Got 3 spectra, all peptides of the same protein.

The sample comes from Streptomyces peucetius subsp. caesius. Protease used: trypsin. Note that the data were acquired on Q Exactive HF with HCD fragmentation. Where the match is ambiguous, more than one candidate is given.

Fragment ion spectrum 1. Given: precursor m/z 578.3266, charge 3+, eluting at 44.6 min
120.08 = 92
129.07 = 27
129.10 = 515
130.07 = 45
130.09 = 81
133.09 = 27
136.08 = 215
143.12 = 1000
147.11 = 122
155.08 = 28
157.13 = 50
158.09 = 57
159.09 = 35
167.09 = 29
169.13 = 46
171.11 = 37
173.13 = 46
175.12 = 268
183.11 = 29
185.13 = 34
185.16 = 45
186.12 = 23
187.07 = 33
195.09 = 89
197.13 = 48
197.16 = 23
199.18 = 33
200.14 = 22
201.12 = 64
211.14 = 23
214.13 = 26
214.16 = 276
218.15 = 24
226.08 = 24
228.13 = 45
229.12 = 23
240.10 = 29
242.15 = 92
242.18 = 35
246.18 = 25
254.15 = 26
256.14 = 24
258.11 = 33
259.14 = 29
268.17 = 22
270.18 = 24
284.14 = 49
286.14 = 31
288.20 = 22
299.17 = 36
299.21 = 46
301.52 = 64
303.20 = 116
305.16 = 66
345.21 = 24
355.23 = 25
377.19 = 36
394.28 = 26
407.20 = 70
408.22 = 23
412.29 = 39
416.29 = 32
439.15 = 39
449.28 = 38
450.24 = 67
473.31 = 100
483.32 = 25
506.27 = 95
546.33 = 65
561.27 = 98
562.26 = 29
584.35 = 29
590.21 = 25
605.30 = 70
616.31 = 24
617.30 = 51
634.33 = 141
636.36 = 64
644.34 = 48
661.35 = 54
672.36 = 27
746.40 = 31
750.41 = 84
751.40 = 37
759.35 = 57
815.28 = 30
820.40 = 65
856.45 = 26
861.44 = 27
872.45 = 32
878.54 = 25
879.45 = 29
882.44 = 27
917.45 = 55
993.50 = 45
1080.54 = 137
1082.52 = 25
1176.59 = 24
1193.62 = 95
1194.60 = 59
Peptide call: (+57.02)-LAGLKLSNENYGIGVK - 85%
Explained peaks: 143.12 is a1, 129.10 is y1-18, 214.16 is a2, 136.08 is immonium Y, 1080.54 is y10, 147.11 is y1, 303.20 is y3, 473.31 is y5, 1193.62 is y11, 242.15 is b2, 750.41 is y7, 130.09 is y1-17, 661.35 is y12^2+, 299.21 is int GLK, 993.50 is y9, 228.13 is int GIG, 412.29 is int GLKL, 171.11 is b1, 299.17 is b3, 416.29 is y4, 746.40 is y14^2+, 879.45 is y8, 861.44 is y8-18, 246.18 is y2, 270.18 is int IGV, 1176.59 is y11-17

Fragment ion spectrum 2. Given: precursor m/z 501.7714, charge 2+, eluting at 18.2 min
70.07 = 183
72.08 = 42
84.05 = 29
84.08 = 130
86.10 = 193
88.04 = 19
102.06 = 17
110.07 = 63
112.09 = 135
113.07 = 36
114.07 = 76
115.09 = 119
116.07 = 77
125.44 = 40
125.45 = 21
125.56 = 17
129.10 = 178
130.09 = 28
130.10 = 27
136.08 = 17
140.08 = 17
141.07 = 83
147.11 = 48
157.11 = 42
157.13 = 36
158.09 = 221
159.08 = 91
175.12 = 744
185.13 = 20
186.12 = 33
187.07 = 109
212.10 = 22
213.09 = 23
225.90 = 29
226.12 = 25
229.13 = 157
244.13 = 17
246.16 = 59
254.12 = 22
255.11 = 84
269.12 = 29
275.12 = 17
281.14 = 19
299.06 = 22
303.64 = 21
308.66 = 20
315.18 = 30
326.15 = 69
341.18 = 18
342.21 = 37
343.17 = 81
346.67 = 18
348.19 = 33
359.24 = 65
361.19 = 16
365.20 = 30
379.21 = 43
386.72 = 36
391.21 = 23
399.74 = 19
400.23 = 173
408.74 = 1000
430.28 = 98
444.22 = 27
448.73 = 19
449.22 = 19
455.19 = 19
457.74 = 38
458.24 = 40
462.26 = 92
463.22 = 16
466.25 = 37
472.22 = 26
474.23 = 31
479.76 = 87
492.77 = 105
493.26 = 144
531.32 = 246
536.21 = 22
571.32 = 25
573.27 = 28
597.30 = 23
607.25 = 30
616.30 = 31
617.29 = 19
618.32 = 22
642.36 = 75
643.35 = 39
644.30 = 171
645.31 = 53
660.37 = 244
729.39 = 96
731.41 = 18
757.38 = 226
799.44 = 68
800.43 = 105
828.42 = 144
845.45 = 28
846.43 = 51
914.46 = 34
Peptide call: ADRETALAR - 99%
Explained peaks: 408.74 is y7^2+, 175.12 is y1, 531.32 is y5, 660.37 is y6, 757.38 is b7, 158.09 is y1-17, 86.10 is immonium L/I, 400.23 is y7-17^2+, 644.30 is b6, 229.13 is y2-17, 493.26 is p-17^2+, 828.42 is b8, 112.09 is immonium R-17, 187.07 is b2, 492.77 is p-18^2+, 800.43 is a8, 430.28 is y4, 729.39 is a7, 159.08 is a2, 343.17 is b3, 642.36 is y6-18, 326.15 is b3-17, 799.44 is y7-17, 359.24 is y3, 246.16 is y2, 157.11 is y1-18, 458.24 is int RETA, 643.35 is y6-17, 457.74 is y8-17^2+, 466.25 is y8^2+, 342.21 is y3-17, 157.13 is int AL-28, 914.46 is y8-17, 616.30 is a6, 315.18 is a3, 84.05 is immonium E-18, 573.27 is b5, 444.22 is a4, 472.22 is b4, 185.13 is int AL, 399.74 is y7-18^2+, 88.04 is immonium D, 455.19 is b4-17, 102.06 is immonium E

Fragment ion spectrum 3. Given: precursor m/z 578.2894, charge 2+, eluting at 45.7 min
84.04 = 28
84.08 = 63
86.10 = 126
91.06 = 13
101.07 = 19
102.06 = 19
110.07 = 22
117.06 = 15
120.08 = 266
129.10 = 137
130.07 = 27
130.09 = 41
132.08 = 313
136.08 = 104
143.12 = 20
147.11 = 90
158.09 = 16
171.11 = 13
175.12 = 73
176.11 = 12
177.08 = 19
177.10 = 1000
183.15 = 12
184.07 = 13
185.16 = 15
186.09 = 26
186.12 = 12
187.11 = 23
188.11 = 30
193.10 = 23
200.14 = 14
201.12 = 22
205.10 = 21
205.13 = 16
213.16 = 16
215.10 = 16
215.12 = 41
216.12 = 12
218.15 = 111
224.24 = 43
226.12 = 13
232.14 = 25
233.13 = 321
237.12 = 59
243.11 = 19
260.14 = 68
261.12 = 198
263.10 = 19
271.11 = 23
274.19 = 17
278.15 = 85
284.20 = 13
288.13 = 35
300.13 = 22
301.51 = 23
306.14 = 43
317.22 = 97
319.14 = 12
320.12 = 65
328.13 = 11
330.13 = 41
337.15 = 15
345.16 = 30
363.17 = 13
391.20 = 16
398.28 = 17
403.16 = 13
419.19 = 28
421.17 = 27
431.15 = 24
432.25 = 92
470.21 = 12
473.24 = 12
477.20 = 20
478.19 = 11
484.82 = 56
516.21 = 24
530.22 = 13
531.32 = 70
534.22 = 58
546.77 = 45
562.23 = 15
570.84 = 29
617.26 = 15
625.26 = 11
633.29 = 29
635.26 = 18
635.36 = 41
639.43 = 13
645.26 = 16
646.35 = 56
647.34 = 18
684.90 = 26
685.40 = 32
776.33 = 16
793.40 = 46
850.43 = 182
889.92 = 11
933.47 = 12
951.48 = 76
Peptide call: (+57.02)-FTGFDVDVAK - 85%
Explained peaks: 177.10 is a1, 120.08 is immonium F, 850.43 is y8, 129.10 is y1-18, 218.15 is y2, 317.22 is y3, 432.25 is y4, 147.11 is y1, 278.15 is a2, 951.48 is y9, 531.32 is y5, 320.12 is int GFD, 84.08 is immonium K-17, 646.35 is y6, 793.40 is y7, 306.14 is b2, 330.13 is int DVD, 130.09 is y1-17, 288.13 is b2-18, 345.16 is b3-18, 419.19 is int GFDV, 421.17 is int TGFD, 201.12 is y2-17, 205.10 is b1, 477.20 is int FDVD, 143.12 is int VA-28, 263.10 is int FD, 200.14 is y2-18, 363.17 is b3, 171.11 is int VA, 933.47 is y9-18, 625.26 is b5

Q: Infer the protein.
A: Glutamate ABC transporter substrate-binding protein (OGH68_27325, A0ABY6ICR7).

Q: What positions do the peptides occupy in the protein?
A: FTGFDVDVAK (61-70), ADRETALAR (91-99), LAGLKLSNENYGIGVK (216-231).

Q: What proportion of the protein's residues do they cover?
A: The sequence coverage is 35 of 280 residues, equal to 12%.